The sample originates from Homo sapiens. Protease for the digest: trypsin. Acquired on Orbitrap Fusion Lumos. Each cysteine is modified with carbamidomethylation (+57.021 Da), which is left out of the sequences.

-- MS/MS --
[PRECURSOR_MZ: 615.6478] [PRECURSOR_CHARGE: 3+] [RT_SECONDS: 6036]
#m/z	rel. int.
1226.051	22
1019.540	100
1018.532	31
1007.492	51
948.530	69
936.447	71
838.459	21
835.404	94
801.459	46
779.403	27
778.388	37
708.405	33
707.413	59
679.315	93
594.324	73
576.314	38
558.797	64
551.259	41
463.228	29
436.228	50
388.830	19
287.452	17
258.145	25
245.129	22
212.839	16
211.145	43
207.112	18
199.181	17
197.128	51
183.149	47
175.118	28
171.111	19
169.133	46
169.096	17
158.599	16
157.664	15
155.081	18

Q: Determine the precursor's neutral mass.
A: It is 1843.922 Da, since (m/z − 1.00728) × 3 gives that value.

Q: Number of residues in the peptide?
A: A total of 18 residues.

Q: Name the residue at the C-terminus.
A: The residue is arginine (R).

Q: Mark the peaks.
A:
155.081  int. GP
169.096  b2
175.118  y1
258.145  int. TGV
436.228  y3
463.228  b6-H2O
551.259  y4
576.314  b7-H2O
594.324  b7
679.315  y5
707.413  b8
778.388  y6
835.404  y7
838.459  b9
936.447  y8
1007.492  y9

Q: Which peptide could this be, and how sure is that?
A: PAGPGTLIMATGVQDFNR - very strong

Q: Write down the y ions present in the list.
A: y1, y3, y4, y5, y6, y7, y8 and y9.

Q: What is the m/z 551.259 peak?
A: It is y4 at m/z 551.259: the last 4 residues (DFNR), charge 1+.

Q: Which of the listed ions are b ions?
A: b2, b7, b8 and b9.

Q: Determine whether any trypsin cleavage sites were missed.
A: Zero.